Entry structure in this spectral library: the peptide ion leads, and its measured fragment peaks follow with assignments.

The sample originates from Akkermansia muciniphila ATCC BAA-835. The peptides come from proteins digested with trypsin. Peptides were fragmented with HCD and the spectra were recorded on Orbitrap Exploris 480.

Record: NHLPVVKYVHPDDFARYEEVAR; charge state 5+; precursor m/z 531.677
102.055: 112 (E immonium)
104.053: 96
110.071: 211 (H immonium)
129.102: 446
136.076: 96 (Y immonium)
147.113: 118
155.082: 143
173.092: 355
175.120: 103 (y(1))
183.078: 162
197.129: 98
201.087: 331
201.124: 122
229.118: 184
235.083: 122 (b(2)-NH3)
252.110: 267 (b(2))
296.160: 171
318.177: 214
365.192: 404 (b(3))
384.243: 366
405.209: 617
406.213: 630
411.187: 447
412.190: 479
431.253: 194
489.900: 733 (y(12)+++)
497.274: 135
518.295: 505
519.296: 743
524.266: 187
524.865: 203
525.069: 180
525.275: 311
528.279: 133
528.668: 106
535.589: 115 (y(13)+++)
561.314: 115 (b(5))
570.790: 179 (y(9)++)
601.818: 87
622.965: 133 (y(15)+++)
623.299: 182 (y(15)+++ isotope)
628.304: 359 (y(10)++)
631.378: 245
632.381: 430
633.383: 461
665.666: 227 (y(16)+++)
665.998: 322 (y(16)+++ isotope)
670.420: 99
679.335: 88
685.821: 429 (y(11)++)
697.350: 113
698.684: 102 (y(17)+++)
734.346: 477 (y(12)++)
746.403: 226
747.408: 725
748.410: 1000
759.400: 170
767.477: 369
802.876: 151 (y(13)++)
823.489: 193
852.419: 97 (y(14)++)
860.491: 281
861.496: 725
933.941: 94 (y(15)++)
Probability correct: 0.99

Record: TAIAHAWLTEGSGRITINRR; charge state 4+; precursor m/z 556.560
110.071: 167 (H immonium)
115.050: 110
129.102: 1000
132.081: 160
136.076: 910
145.097: 364 (a(2))
173.092: 288 (b(2))
175.119: 383 (y(1))
186.124: 578
187.088: 190
207.113: 195
209.104: 281
214.119: 206
233.128: 208
246.124: 371
261.123: 158
274.119: 168
286.176: 109 (b(3))
305.159: 137
453.921: 118 (y(12)+++)
467.507: 229
467.757: 212
485.268: 168 (y(17)++++)
485.518: 135 (y(17)++++ isotope)
499.754: 124
513.537: 222 (y(18)++++)
513.787: 158 (y(18)++++ isotope)
515.242: 127
553.642: 120 (y(14)+++)
565.326: 280 (y(10)++)
577.320: 307 (y(15)+++)
601.295: 120
608.279: 419
617.336: 114
621.633: 246
623.007: 425 (y(16)+++)
629.852: 222 (y(11)++)
643.799: 960
646.686: 359 (y(17)+++)
648.335: 159
650.324: 220
664.331: 439
671.866: 111 (y(12)-NH3++)
680.377: 443 (y(12)++)
684.382: 289 (y(18)+++)
688.010: 263
707.847: 401
708.359: 152
736.918: 256 (y(13)++)
741.345: 128
742.348: 159
789.379: 504
795.385: 140
829.959: 303 (y(14)++)
838.915: 134
844.921: 166
865.477: 344 (y(15)++)
870.403: 276
874.431: 208
897.438: 349
898.439: 681
931.945: 476
1007.494: 109
1201.587: 131
Probability correct: 0.99